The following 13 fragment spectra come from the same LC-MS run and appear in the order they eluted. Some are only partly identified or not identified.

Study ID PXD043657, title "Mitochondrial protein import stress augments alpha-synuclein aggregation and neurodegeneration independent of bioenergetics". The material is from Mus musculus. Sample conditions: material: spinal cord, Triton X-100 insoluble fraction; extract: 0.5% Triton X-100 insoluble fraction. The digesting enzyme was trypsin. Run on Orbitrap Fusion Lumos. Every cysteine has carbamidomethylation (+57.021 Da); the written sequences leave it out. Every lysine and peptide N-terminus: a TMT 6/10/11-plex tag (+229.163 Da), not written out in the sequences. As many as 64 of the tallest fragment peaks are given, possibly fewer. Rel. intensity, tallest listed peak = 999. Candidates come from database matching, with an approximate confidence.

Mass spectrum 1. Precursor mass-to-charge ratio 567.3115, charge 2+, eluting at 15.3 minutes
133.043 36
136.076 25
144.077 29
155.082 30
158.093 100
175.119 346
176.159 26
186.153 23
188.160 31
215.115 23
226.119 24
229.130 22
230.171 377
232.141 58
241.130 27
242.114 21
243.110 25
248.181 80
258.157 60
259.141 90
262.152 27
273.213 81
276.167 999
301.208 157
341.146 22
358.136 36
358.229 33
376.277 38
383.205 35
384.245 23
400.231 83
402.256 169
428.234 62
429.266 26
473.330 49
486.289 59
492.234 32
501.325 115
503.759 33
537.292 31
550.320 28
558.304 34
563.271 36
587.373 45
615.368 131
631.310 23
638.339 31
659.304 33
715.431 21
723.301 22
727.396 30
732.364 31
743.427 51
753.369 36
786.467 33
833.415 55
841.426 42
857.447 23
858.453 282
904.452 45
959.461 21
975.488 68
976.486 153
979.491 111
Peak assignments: 158.093 = y1-NH3 | 175.119 = y1 | 215.115 = internal NQ-CO | 230.171 = tag ion | 243.110 = internal NQ | 258.157 = y2-H2O | 259.141 = y2-NH3 | 273.213 = a1 | 276.167 = y2 | 301.208 = b1 | 358.136 = internal NQD | 384.245 = b2-H2O | 402.256 = b2 | 473.330 = a3 | 501.325 = b3 | 558.304 = precursor-H2O²⁺ | 587.373 = a4 | 615.368 = b4 | 715.431 = a5 | 732.364 = y6 | 743.427 = b5 | 833.415 = y7 | 841.426 = b6-NH3 | 858.453 = b6
Matches:
  ATVNQDTR - very high, 99%
Probably co-isolated: M[+15.9949]DACPQDTHPQR (3+), giving 400.231 = y3 | 492.234 = b2 | 537.292 = y4 | 563.271 = b3 | 638.339 = y5 | 723.301 = b4 | 753.369 = y6

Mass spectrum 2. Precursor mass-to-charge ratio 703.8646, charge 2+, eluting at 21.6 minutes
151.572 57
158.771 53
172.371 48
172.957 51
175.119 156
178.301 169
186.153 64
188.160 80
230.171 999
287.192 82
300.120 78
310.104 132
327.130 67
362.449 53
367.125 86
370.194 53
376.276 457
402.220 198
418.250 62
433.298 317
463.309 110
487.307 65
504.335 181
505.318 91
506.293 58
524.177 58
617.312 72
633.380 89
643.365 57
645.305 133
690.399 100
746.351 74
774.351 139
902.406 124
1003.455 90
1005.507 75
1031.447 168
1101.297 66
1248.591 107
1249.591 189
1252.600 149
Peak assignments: 230.171 = tag ion | 287.192 = b1 | 376.276 = y1 | 402.220 = b2 | 487.307 = y2-H2O | 505.318 = y2 | 617.312 = a4 | 633.380 = y3 | 645.305 = b4 | 746.351 = a5 | 774.351 = b5 | 902.406 = b6 | 1003.455 = a7 | 1005.507 = y6 | 1031.447 = b7
Matches:
  GDNEEQEK - very high, 99%

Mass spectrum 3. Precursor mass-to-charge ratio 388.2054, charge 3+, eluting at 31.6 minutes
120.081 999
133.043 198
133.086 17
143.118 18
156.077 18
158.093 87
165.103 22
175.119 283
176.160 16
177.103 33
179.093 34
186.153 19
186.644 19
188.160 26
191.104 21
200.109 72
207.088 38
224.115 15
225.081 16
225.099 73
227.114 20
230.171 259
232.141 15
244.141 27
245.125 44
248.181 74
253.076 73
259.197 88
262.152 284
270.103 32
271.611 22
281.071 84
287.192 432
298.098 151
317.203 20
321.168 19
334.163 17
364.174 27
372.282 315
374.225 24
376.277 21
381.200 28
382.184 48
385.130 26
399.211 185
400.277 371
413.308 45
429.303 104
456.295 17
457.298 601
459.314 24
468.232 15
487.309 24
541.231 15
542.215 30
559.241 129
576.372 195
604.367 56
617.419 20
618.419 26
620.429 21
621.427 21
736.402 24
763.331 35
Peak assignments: 120.081 = F immonium | 133.043 = C(cam) immonium | 158.093 = y1-NH3 | 175.119 = y1 | 191.104 = y3-H2O²⁺ | 200.109 = y3²⁺ | 207.088 = internal HS-H2O | 225.099 = internal HS | 230.171 = tag ion | 244.141 = y2-H2O | 245.125 = y2-NH3 | 259.197 = a1 | 262.152 = y2 | 270.103 = internal CH-CO | 271.611 = y4-NH3²⁺ | 287.192 = b1 | 298.098 = internal CH | 372.282 = a2 | 381.200 = y3-H2O | 382.184 = y3-NH3 | 385.130 = internal CHS | 399.211 = y3 | 400.277 = b2 | 429.303 = a3 | 457.298 = b3 | 541.231 = y4-H2O | 542.215 = y4-NH3 | 559.241 = y4 | 576.372 = a4 | 604.367 = b4 | 763.331 = y6
Matches:
  GLGFCHSR - very high, 99%

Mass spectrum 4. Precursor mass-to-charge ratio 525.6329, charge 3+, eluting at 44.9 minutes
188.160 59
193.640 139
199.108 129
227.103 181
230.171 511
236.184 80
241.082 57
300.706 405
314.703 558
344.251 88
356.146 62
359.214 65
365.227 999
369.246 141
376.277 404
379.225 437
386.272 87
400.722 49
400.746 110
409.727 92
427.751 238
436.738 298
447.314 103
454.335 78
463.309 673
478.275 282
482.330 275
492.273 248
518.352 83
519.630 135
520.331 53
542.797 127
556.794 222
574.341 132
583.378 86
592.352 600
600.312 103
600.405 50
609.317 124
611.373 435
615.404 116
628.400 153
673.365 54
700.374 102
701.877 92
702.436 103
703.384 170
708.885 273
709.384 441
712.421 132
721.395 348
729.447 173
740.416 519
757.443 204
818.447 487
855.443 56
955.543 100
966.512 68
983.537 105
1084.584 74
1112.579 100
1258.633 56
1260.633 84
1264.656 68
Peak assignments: 193.640 = b1²⁺ | 199.108 = internal EP-CO | 227.103 = internal EP | 230.171 = tag ion | 314.703 = b3²⁺ | 356.146 = internal EEP | 376.277 = y1 | 379.225 = b4²⁺ | 386.272 = b1 | 400.722 = y5-H2O²⁺ | 409.727 = y5²⁺ | 427.751 = b5²⁺ | 463.309 = y2 | 482.330 = b2-NH3 | 492.273 = b6²⁺ | 519.630 = precursor-H2O³⁺ | 556.794 = b7²⁺ | 574.341 = y3-H2O | 592.352 = y3 | 600.312 = b8²⁺ | 600.405 = a3 | 611.373 = b3-NH3 | 628.400 = b3 | 703.384 = y4-H2O | 721.395 = y4 | 729.447 = a4 | 740.416 = b4-NH3 | 757.443 = b4 | 818.447 = y5 | 955.543 = a6 | 966.512 = b6-NH3 | 983.537 = b6 | 1084.584 = a7 | 1112.579 = b7
Matches:
  RLEEPEESK - very high, 99%

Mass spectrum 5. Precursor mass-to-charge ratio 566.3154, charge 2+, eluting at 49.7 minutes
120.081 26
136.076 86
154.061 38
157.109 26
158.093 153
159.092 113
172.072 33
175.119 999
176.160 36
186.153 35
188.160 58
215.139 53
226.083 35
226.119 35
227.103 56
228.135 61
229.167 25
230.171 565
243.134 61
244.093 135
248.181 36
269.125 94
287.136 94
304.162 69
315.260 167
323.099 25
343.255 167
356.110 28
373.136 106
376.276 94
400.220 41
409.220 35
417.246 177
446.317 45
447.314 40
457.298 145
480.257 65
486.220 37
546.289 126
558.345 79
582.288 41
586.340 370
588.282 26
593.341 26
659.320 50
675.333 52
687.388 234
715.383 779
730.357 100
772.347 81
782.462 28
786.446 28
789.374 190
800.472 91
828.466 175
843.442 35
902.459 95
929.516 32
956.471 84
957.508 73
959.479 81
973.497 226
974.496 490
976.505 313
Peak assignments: 157.109 = y1-H2O | 158.093 = y1-NH3 | 175.119 = y1 | 215.139 = internal EI-CO | 226.083 = internal NE-H2O | 230.171 = tag ion | 243.134 = internal EI | 244.093 = internal NE | 287.136 = y2-NH3 | 304.162 = y2 | 315.260 = a1 | 343.255 = b1 | 373.136 = internal NEE | 400.220 = y3-NH3 | 417.246 = y3 | 457.298 = b2 | 486.220 = internal NEEI | 546.289 = y4 | 558.345 = a3 | 586.340 = b3 | 675.333 = y5 | 687.388 = a4 | 715.383 = b4 | 772.347 = y6-NH3 | 789.374 = y6 | 800.472 = a5 | 828.466 = b5 | 929.516 = a6 | 957.508 = b6
Matches:
  INEEIER - low, 50%
  LNEELER - low, 50%
Leucine and isoleucine cannot be told apart here.
Probably co-isolated: DENAALIR (2+), giving 588.282 = b3 | 659.320 = b4 | 730.357 = b5 | 786.446 = y7 | 843.442 = b6

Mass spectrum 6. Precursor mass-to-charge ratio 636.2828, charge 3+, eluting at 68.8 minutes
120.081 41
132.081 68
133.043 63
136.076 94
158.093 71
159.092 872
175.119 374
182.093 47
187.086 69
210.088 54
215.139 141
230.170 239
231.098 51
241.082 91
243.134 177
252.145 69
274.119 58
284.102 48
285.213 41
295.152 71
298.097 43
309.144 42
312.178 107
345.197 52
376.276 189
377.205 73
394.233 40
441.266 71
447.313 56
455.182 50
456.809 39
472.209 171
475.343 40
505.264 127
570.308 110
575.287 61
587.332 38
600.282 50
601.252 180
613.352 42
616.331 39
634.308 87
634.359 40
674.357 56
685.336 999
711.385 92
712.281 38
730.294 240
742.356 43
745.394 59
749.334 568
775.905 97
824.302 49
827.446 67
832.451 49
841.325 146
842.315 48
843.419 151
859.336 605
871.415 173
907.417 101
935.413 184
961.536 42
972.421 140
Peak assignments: 133.043 = C(cam) immonium | 158.093 = y1-NH3 | 159.092 = W immonium | 175.119 = y1 | 215.139 = internal IE-CO | 230.170 = tag ion | 243.134 = internal IE | 295.152 = y2-NH3 | 298.097 = internal CH | 312.178 = y2 | 377.205 = b1 | 441.266 = b2-CH4SO | 455.182 = y3-NH3 | 472.209 = y3 | 505.264 = b2 | 570.308 = b3-CH4SO | 601.252 = y4 | 634.308 = b3 | 685.336 = b4-CH4SO | 712.281 = y5-H2O | 730.294 = y5 | 749.334 = b4 | 841.325 = y6-H2O | 842.315 = y6-NH3 | 859.336 = y6 | 871.415 = b5-CH4SO | 907.417 = a5 | 935.413 = b5 | 972.421 = y7
Matches:
  M[+15.9949]QEDWIEEECHR - very high, 99%

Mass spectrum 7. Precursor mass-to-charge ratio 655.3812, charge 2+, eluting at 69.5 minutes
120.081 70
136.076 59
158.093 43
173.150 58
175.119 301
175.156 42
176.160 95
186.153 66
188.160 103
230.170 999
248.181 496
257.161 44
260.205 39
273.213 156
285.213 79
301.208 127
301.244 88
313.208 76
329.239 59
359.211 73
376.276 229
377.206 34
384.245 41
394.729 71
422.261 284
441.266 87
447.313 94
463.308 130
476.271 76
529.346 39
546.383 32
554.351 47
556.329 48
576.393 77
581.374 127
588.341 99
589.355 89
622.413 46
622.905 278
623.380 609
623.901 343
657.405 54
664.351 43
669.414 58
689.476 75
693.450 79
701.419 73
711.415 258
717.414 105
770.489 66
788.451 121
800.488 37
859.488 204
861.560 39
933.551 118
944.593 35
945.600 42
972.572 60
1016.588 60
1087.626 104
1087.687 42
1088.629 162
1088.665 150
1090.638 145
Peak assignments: 136.076 = Y immonium | 158.093 = y1-NH3 | 175.119 = y1 | 230.170 = tag ion | 257.161 = y2-NH3 | 377.206 = b1 | 476.271 = b2-CH4SO | 529.346 = y5 | 589.355 = b3-CH4SO | 623.380 = precursor-CH4SO²⁺ | 657.405 = y6 | 717.414 = b4-CH4SO | 770.489 = y7 | 788.451 = b5-CH4SO | 859.488 = b6-CH4SO | 933.551 = y8 | 972.572 = b7-CH4SO
Matches:
  M[+15.9949]YLQAAIVR - high, 90%

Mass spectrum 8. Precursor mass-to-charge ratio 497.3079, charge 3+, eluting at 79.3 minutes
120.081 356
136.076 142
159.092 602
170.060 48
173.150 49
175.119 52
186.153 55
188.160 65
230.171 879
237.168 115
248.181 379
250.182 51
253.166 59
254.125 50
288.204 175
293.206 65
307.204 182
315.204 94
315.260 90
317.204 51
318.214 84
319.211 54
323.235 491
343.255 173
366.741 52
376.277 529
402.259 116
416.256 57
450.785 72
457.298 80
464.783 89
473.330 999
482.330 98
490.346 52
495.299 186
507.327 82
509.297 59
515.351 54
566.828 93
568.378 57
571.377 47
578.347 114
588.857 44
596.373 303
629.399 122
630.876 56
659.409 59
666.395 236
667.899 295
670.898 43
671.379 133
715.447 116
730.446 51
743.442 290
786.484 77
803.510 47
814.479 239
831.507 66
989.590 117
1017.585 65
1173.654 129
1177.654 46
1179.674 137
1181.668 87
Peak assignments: 120.081 = F immonium | 159.092 = W immonium | 230.171 = tag ion | 237.168 = y2²⁺ | 307.204 = b3²⁺ | 315.260 = a1 | 343.255 = b1 | 376.277 = y1 | 416.256 = b5²⁺ | 457.298 = b2 | 473.330 = y2 | 509.297 = b6²⁺ | 596.373 = b3-NH3 | 659.409 = y3 | 730.446 = y4 | 743.442 = b4-NH3 | 803.510 = a5 | 814.479 = b5-NH3 | 831.507 = b5 | 989.590 = a6 | 1017.585 = b6
Matches:
  INRFAWPK - very high, 99%

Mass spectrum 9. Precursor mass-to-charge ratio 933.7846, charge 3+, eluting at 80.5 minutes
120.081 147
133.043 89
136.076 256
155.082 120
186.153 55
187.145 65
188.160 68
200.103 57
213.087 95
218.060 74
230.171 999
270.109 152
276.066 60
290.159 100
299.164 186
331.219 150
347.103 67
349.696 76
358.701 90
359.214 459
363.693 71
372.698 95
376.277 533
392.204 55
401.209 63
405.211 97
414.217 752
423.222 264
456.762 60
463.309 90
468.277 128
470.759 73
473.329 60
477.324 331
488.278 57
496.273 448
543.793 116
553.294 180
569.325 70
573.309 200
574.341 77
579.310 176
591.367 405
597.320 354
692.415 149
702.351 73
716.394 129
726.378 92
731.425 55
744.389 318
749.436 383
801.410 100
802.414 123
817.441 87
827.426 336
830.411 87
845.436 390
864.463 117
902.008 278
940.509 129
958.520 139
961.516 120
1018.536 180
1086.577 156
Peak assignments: 120.081 = F immonium | 133.043 = C(cam) immonium | 136.076 = Y immonium | 155.082 = internal GP | 200.103 = internal QA | 213.087 = internal PD | 218.060 = internal CG | 230.171 = tag ion | 270.109 = internal GPD | 276.066 = internal DC | 290.159 = b3-H2O²⁺ | 299.164 = b3²⁺ | 331.219 = a1 | 347.103 = internal CGE | 359.214 = b1 | 363.693 = b4-H2O²⁺ | 372.698 = b4²⁺ | 376.277 = y1 | 414.217 = b5-H2O²⁺ | 423.222 = b5²⁺ | 468.277 = a2 | 470.759 = b6-H2O²⁺ | 477.324 = y2 | 496.273 = b2 | 543.793 = b7²⁺ | 569.325 = a3 | 574.341 = y3-NH3 | 579.310 = b8²⁺ | 591.367 = y3 | 597.320 = b3 | 692.415 = y4 | 716.394 = a4 | 726.378 = b4-H2O | 731.425 = y5-H2O | 744.389 = b4 | 749.436 = y5 | 817.441 = a5 | 827.426 = b5-H2O | 845.436 = b5 | 864.463 = y6 | 940.509 = b6-H2O | 958.520 = b6 | 961.516 = y7 | 1018.536 = y8 | 1086.577 = b7
Matches:
  EHTFTIQAYDCGEGPDGTNTK - very high, 99%

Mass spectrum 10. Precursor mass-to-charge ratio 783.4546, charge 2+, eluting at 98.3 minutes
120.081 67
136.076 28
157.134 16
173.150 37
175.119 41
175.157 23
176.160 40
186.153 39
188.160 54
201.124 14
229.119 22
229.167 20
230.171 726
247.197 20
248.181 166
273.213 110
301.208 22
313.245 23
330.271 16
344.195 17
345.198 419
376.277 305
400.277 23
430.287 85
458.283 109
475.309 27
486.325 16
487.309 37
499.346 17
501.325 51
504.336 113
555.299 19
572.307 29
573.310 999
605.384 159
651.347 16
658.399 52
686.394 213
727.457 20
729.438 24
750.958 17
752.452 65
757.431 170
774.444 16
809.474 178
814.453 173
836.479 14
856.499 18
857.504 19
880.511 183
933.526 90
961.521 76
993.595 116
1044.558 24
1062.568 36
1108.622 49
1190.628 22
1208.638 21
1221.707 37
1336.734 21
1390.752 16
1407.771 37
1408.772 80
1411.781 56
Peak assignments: 120.081 = F immonium | 201.124 = internal LD-CO | 229.119 = internal LD | 230.171 = tag ion | 345.198 = b1 | 376.277 = y1 | 430.287 = a2 | 458.283 = b2 | 486.325 = y2-H2O | 487.309 = y2-NH3 | 504.336 = y2 | 555.299 = b3-H2O | 573.310 = b3 | 605.384 = y3 | 658.399 = a4 | 686.394 = b4 | 729.438 = a5 | 752.452 = y4 | 757.431 = b5 | 774.444 = precursor-H2O²⁺ | 809.474 = y5 | 814.453 = b6 | 880.511 = y6 | 933.526 = a7 | 961.521 = b7 | 993.595 = y7 | 1044.558 = b8-H2O | 1062.568 = b8 | 1108.622 = y8 | 1190.628 = b9 | 1221.707 = y9
Matches:
  DLDIAGFTQK - very high, 99%

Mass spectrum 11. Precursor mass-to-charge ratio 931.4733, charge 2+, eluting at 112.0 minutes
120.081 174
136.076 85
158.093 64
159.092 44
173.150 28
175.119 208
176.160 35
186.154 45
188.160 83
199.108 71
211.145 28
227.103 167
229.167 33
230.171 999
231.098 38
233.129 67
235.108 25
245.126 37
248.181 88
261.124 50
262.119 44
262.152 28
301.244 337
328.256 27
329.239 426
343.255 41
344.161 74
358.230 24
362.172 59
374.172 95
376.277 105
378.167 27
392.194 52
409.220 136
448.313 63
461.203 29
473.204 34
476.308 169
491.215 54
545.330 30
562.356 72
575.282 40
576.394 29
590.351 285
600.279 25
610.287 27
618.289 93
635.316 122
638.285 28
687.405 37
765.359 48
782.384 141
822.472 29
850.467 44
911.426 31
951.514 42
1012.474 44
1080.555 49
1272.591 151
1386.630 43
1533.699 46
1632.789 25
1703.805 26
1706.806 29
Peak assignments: 120.081 = F immonium | 136.076 = Y immonium | 158.093 = y1-NH3 | 175.119 = y1 | 199.108 = internal PE-CO | 227.103 = internal PE | 230.171 = tag ion | 231.098 = internal TE | 233.129 = internal PY-CO | 235.108 = internal FS | 245.126 = y2-NH3 | 261.124 = internal PY | 262.119 = internal FN | 262.152 = y2 | 301.244 = a1 | 329.239 = b1 | 344.161 = internal PYT-H2O | 362.172 = internal PYT | 374.172 = internal EFP | 378.167 = internal TEF | 392.194 = y3-NH3 | 409.220 = y3 | 448.313 = a2 | 461.203 = internal PEFS | 476.308 = b2 | 491.215 = internal PYTE | 562.356 = a3 | 590.351 = b3 | 618.289 = y5-NH3 | 635.316 = y5 | 638.285 = internal PYTEF | 687.405 = b4 | 765.359 = y6-NH3 | 782.384 = y6 | 822.472 = a5 | 850.467 = b5 | 911.426 = y7 | 951.514 = b6 | 1012.474 = y8 | 1080.555 = b7 | 1272.591 = y10 | 1386.630 = y11 | 1533.699 = y12
Matches:
  VFNPYTEFPEFSR - very high, 99%

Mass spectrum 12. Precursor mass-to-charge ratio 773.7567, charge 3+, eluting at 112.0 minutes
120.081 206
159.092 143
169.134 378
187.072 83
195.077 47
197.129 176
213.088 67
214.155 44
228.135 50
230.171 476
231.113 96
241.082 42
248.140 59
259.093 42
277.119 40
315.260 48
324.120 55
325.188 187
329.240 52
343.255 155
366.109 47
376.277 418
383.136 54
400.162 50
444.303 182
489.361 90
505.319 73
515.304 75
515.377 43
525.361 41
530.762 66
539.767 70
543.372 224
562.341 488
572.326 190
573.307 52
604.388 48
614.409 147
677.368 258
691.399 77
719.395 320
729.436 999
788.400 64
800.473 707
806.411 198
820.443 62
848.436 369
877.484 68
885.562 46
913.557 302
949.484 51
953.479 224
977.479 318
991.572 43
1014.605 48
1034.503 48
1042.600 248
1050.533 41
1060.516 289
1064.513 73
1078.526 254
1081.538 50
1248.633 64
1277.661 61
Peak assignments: 120.081 = F immonium | 169.134 = internal PV-CO | 187.072 = internal AD | 197.129 = internal PV | 228.135 = internal VQ | 230.171 = tag ion | 277.119 = internal FE | 315.260 = a1 | 325.188 = internal PVQ | 343.255 = b1 | 376.277 = y1 | 444.303 = b2 | 505.319 = y2 | 515.377 = a3 | 525.361 = b3-H2O | 543.372 = b3 | 562.341 = y3 | 614.409 = b4 | 677.368 = y4 | 729.436 = b5 | 788.400 = y5-H2O | 800.473 = b6 | 806.411 = y5 | 885.562 = a7 | 913.557 = b7 | 953.479 = y6 | 1014.605 = a8 | 1042.600 = b8 | 1064.513 = y7-NH3 | 1081.538 = y7 | 1277.661 = y9
Matches:
  LTVADALEPVQFEDGEK - very high, 99%

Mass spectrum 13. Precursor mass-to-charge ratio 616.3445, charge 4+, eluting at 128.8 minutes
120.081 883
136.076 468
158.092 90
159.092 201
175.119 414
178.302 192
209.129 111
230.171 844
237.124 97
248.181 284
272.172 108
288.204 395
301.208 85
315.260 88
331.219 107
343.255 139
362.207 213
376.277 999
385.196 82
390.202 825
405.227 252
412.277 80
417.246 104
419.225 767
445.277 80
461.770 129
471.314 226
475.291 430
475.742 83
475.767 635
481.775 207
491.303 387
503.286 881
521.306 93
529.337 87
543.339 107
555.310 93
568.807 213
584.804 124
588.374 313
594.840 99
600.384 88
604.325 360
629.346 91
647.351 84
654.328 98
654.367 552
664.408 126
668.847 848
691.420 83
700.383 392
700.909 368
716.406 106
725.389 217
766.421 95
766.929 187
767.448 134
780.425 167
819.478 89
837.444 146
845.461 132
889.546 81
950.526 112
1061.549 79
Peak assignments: 120.081 = F immonium | 136.076 = Y immonium | 159.092 = W immonium | 230.171 = tag ion | 301.208 = b1 | 376.277 = y1 | 419.225 = b6²⁺ | 475.767 = b7²⁺ | 491.303 = y2 | 568.807 = b8²⁺ | 604.325 = b9²⁺ | 629.346 = b4 | 654.367 = y3 | 668.847 = b10²⁺ | 700.383 = b5 | 725.389 = b11²⁺ | 767.448 = y4 | 837.444 = b6 | 950.526 = b7
Matches:
  AAEQAHLWAELVFLYDK - very high, 99%